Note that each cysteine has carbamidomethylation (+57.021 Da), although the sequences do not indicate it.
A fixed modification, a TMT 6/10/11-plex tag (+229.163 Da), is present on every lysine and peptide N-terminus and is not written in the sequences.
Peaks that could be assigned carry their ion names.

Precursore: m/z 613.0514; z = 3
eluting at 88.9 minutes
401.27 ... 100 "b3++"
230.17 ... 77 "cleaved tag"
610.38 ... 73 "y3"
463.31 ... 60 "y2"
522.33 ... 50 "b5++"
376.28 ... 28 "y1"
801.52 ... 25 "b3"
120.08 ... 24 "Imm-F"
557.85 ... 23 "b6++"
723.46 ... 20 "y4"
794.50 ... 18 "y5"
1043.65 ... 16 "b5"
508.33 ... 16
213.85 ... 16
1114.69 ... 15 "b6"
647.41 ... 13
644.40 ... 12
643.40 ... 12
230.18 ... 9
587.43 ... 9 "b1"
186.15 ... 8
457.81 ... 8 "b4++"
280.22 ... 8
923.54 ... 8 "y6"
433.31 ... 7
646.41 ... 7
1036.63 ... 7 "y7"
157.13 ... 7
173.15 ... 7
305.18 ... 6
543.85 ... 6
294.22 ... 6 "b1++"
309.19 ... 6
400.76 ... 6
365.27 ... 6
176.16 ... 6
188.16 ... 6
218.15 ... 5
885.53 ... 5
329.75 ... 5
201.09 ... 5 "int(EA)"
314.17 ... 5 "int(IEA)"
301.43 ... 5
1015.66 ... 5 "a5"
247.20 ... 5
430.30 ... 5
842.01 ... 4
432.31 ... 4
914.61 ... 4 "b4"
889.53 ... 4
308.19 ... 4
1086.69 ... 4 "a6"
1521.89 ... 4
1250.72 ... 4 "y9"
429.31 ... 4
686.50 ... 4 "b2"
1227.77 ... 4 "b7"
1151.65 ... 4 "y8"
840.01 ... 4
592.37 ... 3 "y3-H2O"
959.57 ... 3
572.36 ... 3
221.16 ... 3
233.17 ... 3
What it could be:
  KVDIEAIFSK: 99%
Modified residues: only the fixed ones
Chemical formula: C77[13C]12H148N15[15N]3O22
Backbone bonds with an ion: 9 of 9
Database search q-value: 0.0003
From protein: RNA-binding Raly-like protein (Ralyl, Q8BTF8)
Position in protein: 35-44
Species: Mus musculus
Residues whose order the peaks leave open: none

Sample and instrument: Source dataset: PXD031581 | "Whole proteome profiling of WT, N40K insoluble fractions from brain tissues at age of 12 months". organism=Mus musculus. Sample details: run type: fraction series; material: hippocampus; time: 12 months of age; extract: RIPA-insoluble fraction (8 M urea, 2% SDS); tmt mix: wild type and N40K transgenic; fraction: 34. Cleaved with trypsin. Measured on Q Exactive HF (HCD).